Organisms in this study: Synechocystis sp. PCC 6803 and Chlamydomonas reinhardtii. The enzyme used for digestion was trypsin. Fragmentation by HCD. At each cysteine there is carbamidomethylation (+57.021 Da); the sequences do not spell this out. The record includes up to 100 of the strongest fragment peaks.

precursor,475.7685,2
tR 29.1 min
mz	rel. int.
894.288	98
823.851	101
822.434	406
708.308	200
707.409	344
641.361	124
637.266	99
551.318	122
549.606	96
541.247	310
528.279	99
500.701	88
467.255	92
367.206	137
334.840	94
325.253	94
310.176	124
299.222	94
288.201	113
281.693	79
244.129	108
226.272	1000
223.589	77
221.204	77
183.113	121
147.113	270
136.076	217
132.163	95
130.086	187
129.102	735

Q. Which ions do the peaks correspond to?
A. 147.11 (y1) | 310.18 (y2) | 551.32 (y5) | 707.41 (y7) | 822.43 (y8) | 244.13 (b2) | 528.28 (b6) | 641.36 (b7) | 129.10 (y1-18) | 130.09 (y1-17) | 467.26 (parent-17^2) | 136.08 (Y immonium)

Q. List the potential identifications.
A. KDGVGALYK
Confidence in the match: 99%